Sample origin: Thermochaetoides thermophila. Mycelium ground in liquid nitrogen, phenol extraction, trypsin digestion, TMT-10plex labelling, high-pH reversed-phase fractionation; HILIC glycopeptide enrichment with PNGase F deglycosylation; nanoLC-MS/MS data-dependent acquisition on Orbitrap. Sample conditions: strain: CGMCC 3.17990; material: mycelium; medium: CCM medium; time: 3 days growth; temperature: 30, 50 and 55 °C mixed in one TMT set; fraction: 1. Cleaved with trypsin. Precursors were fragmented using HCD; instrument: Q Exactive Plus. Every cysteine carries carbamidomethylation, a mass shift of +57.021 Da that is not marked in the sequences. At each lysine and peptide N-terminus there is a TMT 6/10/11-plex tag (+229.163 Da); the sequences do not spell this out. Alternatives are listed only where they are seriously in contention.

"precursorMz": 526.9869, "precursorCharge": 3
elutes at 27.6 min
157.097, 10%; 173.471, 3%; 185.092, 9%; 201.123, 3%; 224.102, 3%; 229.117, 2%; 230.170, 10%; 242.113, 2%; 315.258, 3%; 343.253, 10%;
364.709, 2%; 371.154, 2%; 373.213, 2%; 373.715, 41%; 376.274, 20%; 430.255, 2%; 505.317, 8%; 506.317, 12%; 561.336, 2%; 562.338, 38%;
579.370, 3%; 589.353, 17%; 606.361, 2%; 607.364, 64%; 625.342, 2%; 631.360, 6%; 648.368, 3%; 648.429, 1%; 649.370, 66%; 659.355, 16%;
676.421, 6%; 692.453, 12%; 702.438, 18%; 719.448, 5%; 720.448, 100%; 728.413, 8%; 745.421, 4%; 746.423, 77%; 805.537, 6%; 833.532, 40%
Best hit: IYTLLPSGEK (99%)
Mods: only the fixed ones
Molecular formula: C68[13C]8H125N13[15N]2O20
Precursor mass error: -2.9 ppm
Intensity explained: 92%
Protein: Ergosterol biosynthetic protein 28 (CTHT_0036250, G0S7B4)
Observed mass: 1577.939 Da
Residues the ladder does not order: none
Ions assigned: 376.274 is y1 +K, 505.317 is y2 +E, 562.338 is y3 +G, 649.370 is y4 +S, 746.423 is y5 +P, 373.715 is y5^2, 430.255 is y6^2 +L, 343.253 is b1 +I, 506.317 is b2 +Y, 607.364 is b3 +T, 720.448 is b4 +L, 833.532 is b5 +L, 631.360 is y4-H2O, 728.413 is y5-H2O, 364.709 is y5-H2O^2, 589.353 is b3-H2O, 702.438 is b4-H2O, 315.258 is a1, 579.370 is a3, 692.453 is a4, 805.537 is a5, 157.097 is int(PS-CO), 185.092 is int(PS), 224.102 is int(PSG-H2O), 242.113 is int(PSG), 371.154 is int(PSGE), 230.170 is tag ion